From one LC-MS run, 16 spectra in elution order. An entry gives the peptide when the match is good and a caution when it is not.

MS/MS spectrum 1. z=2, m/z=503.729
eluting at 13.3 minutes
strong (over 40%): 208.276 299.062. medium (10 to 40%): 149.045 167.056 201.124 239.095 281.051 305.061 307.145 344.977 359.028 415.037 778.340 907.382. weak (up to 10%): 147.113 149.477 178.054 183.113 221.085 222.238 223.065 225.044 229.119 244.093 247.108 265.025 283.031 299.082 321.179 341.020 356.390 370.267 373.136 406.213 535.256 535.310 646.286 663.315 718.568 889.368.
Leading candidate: VEDQEVC(cam)K
Match confidence: 99%
Fragment matches: y1 (147.11); a2 (201.12); b2 (229.12); y2 (307.15); internal EDQ (373.14); y3 (406.21); y4 (535.26); y5-NH3 (646.29); y5 (663.32); y6 (778.34); y7-H2O (889.37); y7 (907.38)

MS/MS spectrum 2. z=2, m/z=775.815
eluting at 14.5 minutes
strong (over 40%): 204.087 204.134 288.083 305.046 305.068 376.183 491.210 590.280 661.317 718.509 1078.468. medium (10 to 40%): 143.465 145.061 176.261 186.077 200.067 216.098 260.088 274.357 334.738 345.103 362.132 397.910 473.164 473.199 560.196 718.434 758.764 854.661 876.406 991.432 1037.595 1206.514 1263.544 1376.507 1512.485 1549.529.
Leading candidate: (cam)-DDGQSDSQAVDGDGK
Match confidence: 65%
Fragment matches: a1 (145.06); y2 (204.13); internal QS (216.10); a2 (260.09); b2 (288.08); b3 (345.10); y4 (376.18); b4 (473.16); y5-H2O (473.20); y5 (491.21); b5 (560.20); y6 (590.28); y7 (661.32); y9 (876.41); y10 (991.43); y11 (1078.47); y12 (1206.51); y13 (1263.54)

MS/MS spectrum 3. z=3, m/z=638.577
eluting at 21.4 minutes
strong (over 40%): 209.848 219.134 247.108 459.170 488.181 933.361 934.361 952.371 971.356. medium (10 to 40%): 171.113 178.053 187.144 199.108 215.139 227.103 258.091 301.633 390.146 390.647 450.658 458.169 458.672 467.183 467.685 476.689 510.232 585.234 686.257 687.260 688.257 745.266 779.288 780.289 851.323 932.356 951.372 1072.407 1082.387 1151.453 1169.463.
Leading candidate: PETC(cam)PC(cam)PTGGSC(cam)TC(cam)SDK
Match confidence: 90%
Fragment matches: a2 (199.11); b2 (227.10); b4 (488.18); b5 (585.23); b6 (745.27); y9 (971.36); y10 (1072.41); y11-H2O (1151.45); y11 (1169.46)

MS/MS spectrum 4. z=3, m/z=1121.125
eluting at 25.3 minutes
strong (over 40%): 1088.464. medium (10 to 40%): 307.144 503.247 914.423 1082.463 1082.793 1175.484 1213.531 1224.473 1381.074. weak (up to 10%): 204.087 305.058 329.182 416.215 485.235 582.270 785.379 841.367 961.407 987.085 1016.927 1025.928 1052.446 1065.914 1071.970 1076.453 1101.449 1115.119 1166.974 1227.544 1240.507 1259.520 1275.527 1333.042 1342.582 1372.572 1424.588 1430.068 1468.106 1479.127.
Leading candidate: KAESSPNAEPSDEGNS(ph)REHSAGSC(cam)TNFQC(cam)K
Match confidence: 80%
Fragment matches: y2 (307.14); b3 (329.18); b4 (416.22); b5-H2O (485.24); b5 (503.25); y4 (582.27); b8 (785.38); y14 2+ (841.37); b9 (914.42); y17-H3PO4 2+ (961.41); y18-H3PO4 2+ (1025.93); y18-H2O 2+ (1065.91); parent-H3PO4 3+ (1088.46); y9 (1101.45); parent-H2O 3+ (1115.12); y21-H3PO4 2+ (1175.48); b12 (1213.53); y21 2+ (1224.47); y11 (1259.52); y23-H3PO4 2+ (1275.53); b13 (1342.58); y25-H3PO4 2+ (1381.07); y26-H3PO4 2+ (1424.59); y25 2+ (1430.07); y27-H3PO4 2+ (1468.11); b28-H3PO4 2+ (1479.13)

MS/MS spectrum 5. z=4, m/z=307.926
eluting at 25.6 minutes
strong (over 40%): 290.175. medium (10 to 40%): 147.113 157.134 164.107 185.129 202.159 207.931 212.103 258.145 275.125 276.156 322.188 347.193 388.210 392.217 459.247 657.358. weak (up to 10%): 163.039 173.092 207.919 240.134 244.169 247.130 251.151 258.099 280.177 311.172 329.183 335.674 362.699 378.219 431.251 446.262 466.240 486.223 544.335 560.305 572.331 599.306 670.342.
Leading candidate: IAIHHPNVAEK
Match confidence: 99%
Fragment matches: y1 (147.11); a2 (157.13); b2 (185.13); y2-H2O (258.15); y2 (276.16); internal PNV (311.17); internal AIH (322.19); y6 2+ (329.18); y3 (347.19); internal IHH (388.21); b7 2+ (392.22); y4 (446.26); internal AIHH (459.25); y8 2+ (466.24); internal HHPN (486.22); a5 (544.34); y5 (560.31); b5 (572.33); y6 (657.36)

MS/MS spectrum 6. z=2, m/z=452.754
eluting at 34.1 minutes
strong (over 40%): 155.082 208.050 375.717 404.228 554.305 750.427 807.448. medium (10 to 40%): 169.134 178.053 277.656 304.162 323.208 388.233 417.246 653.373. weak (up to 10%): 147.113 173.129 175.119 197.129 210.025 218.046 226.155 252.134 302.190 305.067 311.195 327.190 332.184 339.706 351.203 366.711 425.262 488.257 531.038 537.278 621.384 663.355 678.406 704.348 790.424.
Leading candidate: PGPVGPAGPR
Match confidence: 98%
Fragment matches: b2 (155.08); internal PV-CO (169.13); y1 (175.12); internal PV (197.13); b3 (252.13); y6 2+ (277.66); a4 (323.21); y7 2+ (327.19); b4 (351.20); y8 2+ (375.72); y9 2+ (404.23); y6-NH3 (537.28); y6 (554.31); y7 (653.37); y8 (750.43); y9-NH3 (790.42); y9 (807.45)

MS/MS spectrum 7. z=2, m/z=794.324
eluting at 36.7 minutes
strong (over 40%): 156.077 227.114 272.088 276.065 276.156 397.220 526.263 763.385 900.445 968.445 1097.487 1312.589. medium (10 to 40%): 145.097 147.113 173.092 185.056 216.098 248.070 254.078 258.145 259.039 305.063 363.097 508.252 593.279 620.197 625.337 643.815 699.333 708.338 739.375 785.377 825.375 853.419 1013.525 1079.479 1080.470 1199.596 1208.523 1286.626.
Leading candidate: DC(cam)SQEDNNVEGLAH
Match confidence: 99%
Fragment matches: y1 (156.08); internal SQ (216.10); y2 (227.11); a2 (248.07); b2 (276.07); b3 (363.10); y4 (397.22); y5-H2O (508.25); y5 (526.26); b5 (620.20); y6 (625.34); y7 (739.38); y8 (853.42); y9 (968.45); y10-H2O (1079.48); y10-NH3 (1080.47); y10 (1097.49); y11-NH3 (1208.52); y12 (1312.59)

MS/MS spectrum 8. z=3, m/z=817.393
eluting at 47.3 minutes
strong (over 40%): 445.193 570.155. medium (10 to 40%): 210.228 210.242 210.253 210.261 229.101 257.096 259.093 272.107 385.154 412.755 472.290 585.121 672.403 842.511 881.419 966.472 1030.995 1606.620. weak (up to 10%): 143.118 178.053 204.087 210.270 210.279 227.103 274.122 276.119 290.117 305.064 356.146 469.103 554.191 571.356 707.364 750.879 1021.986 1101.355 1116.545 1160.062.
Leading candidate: MSAVEGIC(cam)TSGSSAASLHTSRPSR via the M+1 peak
Match confidence: 90%
Fragment matches: b3-H2O (272.11); b3 (290.12); y14 2+ (707.36); y15 2+ (750.88); y17 2+ (881.42); y19 2+ (966.47); y20-H2O 2+ (1021.99); y20 2+ (1031.00)

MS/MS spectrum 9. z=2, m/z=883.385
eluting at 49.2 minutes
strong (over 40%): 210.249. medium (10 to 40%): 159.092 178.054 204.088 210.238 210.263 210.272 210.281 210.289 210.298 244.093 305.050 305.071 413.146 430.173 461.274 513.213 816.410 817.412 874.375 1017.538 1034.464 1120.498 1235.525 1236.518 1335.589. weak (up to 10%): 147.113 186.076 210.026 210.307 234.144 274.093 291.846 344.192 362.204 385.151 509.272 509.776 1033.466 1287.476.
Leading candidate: QDWVDSGC(cam)PEEVQSK via the M+2 peak
Match confidence: 99%
Fragment matches: y1 (147.11); imm(W) (159.09); y2 (234.14); b2 (244.09); y3-H2O (344.19); y3 (362.20); b3-NH3 (413.15); b3 (430.17); y4 (461.27); y7 (816.41); y7 M+1 (817.41); y9 (1033.47); y9 M+1 (1034.46); y10 (1120.50); y11 (1235.53); y11 M+1 (1236.52)

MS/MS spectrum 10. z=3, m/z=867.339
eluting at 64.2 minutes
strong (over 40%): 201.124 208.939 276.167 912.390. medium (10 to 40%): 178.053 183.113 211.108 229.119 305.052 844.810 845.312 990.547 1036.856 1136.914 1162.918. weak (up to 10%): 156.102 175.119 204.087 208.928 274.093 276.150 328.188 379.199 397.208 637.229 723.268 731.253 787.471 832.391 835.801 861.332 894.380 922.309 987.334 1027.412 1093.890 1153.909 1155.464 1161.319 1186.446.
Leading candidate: EVVSLTEEC(cam)C(cam)AEGADPTC(cam)YDTR with a potassium ion in place of a proton (+37.956 Da); the site is not settled
Match confidence: 40%
Fragment matches: y1 (175.12); a2 (201.12); b2-H2O (211.11); b2 (229.12); y2 (276.17); b3 (328.19); b4-H2O (397.21); internal PTC(cam)YD (637.23); parent-H2O 3+ (861.33); y7-H2O (894.38); y7 (912.39); y8 (1027.41); y17 2+ (1036.86); y19 2+ (1136.91); y10 (1155.46); y20 2+ (1186.45)

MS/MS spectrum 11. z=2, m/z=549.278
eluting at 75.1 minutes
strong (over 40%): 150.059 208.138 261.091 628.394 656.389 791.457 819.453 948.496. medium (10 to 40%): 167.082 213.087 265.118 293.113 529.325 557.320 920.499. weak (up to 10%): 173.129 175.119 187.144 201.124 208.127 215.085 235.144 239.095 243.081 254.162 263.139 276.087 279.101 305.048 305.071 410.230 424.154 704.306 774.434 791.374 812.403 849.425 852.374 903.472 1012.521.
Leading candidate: RPFGVVYEM
Match confidence: 99%
Fragment matches: y1 (150.06); internal VY-CO (235.14); b2 (254.16); y2-H2O (261.09); internal VY (263.14); internal YE-CO (265.12); y2 (279.10); internal YE (293.11); b7 2+ (410.23); y3-H2O (424.15); a5 (529.33); b5 (557.32); a6 (628.39); b6 (656.39); a7 (791.46); b7 (819.45); a8 (920.50); b8 (948.50)

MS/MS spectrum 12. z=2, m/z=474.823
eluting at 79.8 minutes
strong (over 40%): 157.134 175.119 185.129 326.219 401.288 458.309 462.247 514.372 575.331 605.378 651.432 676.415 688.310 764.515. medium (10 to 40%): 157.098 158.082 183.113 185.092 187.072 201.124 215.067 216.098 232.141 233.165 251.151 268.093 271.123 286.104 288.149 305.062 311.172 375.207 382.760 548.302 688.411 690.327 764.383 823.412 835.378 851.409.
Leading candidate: ALLHLLLR
Match confidence: 99%
Fragment matches: a2 (157.13); y1 (175.12); b2 (185.13); y5 2+ (326.22); y6 2+ (382.76); y3 (401.29); y4 (514.37); y5 (651.43); y6 (764.52)

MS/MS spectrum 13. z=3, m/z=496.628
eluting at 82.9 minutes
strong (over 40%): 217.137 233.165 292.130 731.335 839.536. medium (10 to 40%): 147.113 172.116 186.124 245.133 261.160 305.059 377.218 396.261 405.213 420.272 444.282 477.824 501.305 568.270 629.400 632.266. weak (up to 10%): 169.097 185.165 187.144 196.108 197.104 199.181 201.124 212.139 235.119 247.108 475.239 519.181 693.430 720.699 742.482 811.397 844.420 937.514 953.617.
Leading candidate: MLSGFIPLK(cam)PTVK
Match confidence: 70%
Fragment matches: y1 (147.11); a2 (217.14); b2 (245.13); internal SGF (292.13); internal PLK(cam) (396.26); internal LSGF (405.21); y7 2+ (420.27); y4 (444.28); y5 (629.40); internal PLK(cam)PTV (693.43); y6 (742.48); y7 (839.54)

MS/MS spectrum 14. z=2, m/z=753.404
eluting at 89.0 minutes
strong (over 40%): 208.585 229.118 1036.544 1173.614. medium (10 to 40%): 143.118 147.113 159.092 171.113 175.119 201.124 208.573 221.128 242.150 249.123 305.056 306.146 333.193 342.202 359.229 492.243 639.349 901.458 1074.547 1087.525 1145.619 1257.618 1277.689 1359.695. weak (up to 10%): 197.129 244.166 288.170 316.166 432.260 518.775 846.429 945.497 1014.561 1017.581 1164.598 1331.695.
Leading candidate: unknown

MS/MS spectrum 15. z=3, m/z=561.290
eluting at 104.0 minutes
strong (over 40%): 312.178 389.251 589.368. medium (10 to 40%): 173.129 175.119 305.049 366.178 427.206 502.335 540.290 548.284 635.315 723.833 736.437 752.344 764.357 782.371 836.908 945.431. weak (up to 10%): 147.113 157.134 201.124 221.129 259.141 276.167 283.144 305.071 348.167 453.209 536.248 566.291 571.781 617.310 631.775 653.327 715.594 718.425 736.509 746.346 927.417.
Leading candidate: EVHSLSEYFSLLTR via the M+1 peak
Match confidence: 90%
Fragment matches: y1 (175.12); a2 (201.12); y2-NH3 (259.14); y2 (276.17); b3-H2O (348.17); b3 (366.18); y3 (389.25); b4 (453.21); y4 (502.34); b5-H2O (548.28); b5 (566.29); y5 (589.37); b6-H2O (635.32); b6 (653.33); y6-H2O (718.43); y6 (736.44); b7-H2O (764.36); b7 (782.37); b8-H2O (927.42); b8 (945.43)

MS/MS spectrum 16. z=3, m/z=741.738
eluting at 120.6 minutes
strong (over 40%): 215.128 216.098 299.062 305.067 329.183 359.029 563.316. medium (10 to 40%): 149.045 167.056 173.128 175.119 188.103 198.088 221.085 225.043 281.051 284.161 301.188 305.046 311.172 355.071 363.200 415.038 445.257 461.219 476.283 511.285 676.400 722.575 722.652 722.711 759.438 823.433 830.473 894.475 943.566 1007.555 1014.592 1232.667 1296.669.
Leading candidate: NTLISPVSISMALAM(ox)LSLSTR via the M+2 peak
Match confidence: 99%
Fragment matches: y1 (175.12); a2 (188.10); b2-H2O (198.09); b2 (216.10); internal SPV (284.16); a3 (301.19); b3-H2O (311.17); b3 (329.18); y3 (363.20); y4 (476.28); b5-H2O (511.29); y5 (563.32); y6 (676.40); y7-CH4SO (759.44); y7 (823.43); y8-CH4SO (830.47); y8 (894.48); y9 (1007.56); y10-CH4SO (1014.59); y12-CH4SO (1232.67); y12 (1296.67)

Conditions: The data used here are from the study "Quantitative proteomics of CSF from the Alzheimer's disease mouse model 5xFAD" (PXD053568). Sample source (organism): Mus musculus. The study tests how amyloid pathology in the 5xFAD Alzheimer's disease mouse model changes the cerebrospinal fluid proteome, using an improved CSF collection method. CSF from 7-month-old 5xFAD mice and wild-type littermates (n = 5 each) was analysed by label-free LC-MS/MS with both data-dependent and data-independent acquisition. Sample details: material: cerebrospinal fluid. Digestion of the proteins employed trypsin. Fragmentation by HCD; spectra measured on Q Exactive HF.